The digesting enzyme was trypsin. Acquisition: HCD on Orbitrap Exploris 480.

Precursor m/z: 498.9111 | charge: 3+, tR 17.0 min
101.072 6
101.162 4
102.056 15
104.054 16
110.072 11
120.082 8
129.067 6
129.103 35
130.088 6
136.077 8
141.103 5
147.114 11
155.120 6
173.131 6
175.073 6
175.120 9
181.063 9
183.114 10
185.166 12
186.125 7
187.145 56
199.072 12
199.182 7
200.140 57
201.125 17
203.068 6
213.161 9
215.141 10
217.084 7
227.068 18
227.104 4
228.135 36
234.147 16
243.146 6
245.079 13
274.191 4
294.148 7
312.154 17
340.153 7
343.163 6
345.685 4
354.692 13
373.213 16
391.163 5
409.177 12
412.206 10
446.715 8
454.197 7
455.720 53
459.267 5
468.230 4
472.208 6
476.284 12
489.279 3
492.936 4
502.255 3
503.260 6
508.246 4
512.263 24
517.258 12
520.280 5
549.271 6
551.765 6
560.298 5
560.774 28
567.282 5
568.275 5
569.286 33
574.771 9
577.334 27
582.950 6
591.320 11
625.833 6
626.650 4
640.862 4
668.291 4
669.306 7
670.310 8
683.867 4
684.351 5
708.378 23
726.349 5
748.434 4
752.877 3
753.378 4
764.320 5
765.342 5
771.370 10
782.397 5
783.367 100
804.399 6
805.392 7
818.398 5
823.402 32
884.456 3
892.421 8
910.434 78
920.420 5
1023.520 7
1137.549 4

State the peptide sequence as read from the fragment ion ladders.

From precursor m/z 498.9111 and charge 3+, the neutral mass comes to 1493.711 Da.

The y series goes from the C-terminus, and its starting value is water plus a proton (19.018):
y1 147.114: +128.096 = K
y2 234.147: +87.033 = S
y4 476.284: +242.137 = a gap consistent with E + L/I, or K + N
y5 577.334: +101.050 = T
y6 708.378: +131.044 = M
y7 823.402: +115.024 = D
y8 910.434: +87.032 = S
y9 1023.520: +113.086 = L/I
y10 1137.549: +114.029 = N
Whole peptide (MH+) minus the last y ion: 357.17 = residues not identified by this step

From a start of one proton (1.007), the b ions read from the N-terminal end:
b2 245.079: +244.072 = a gap consistent with D + E, or M(+15.99) + P
b4 472.208: +227.129 = a gap consistent with A + R, or L/I + N, or Q + V

From b 245.079, y 1137.549 and the neutral mass: 113.10 = L/I

From these steps alone: [244.072 Da]LNLSDMT[242.137 Da]SK. L stands for leucine or isoleucine, which have the same mass.

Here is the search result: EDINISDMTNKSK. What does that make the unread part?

244.072 = ED (calculated 244.070)
242.137 = NK (calculated 242.138)
Total: 1493.703 Da calculated, 1493.711 Da from the precursor.

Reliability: 99%
Ions assigned: 102.056 [a1], 104.054 [imm. M], 129.103 [y1-H2O], 130.088 [y1-NH3], 147.114 [y1], 173.131 [internal-IS-CO], 175.073 [internal-SD-CO], 183.114 [internal-IS-H2O], 200.140 [internal-IN-CO], 201.125 [internal-IS], 203.068 [internal-SD], 217.084 [a2], 227.068 [b2-H2O], 228.135 [internal-IN], 234.147 [y2], 243.146 [internal-NK], 245.079 [b2], 340.153 [b3-H2O], 343.163 [internal-DIN], 345.685 [y6-H2O²⁺], 354.692 [y6²⁺], 412.206 [y7²⁺], 446.715 [y8-H2O²⁺], 454.197 [b4-H2O], 455.720 [y8²⁺], 472.208 [b4], 476.284 [y4], 503.260 [y9-H2O²⁺], 512.263 [y9²⁺], 560.774 [y10-NH3²⁺], 567.282 [b5-H2O], 569.286 [y10²⁺], 577.334 [y5], 625.833 [y11²⁺], 708.378 [y6], 805.392 [y7-H2O], 823.402 [y7], 892.421 [y8-H2O], 910.434 [y8], 1023.520 [y9], 1137.549 [y10]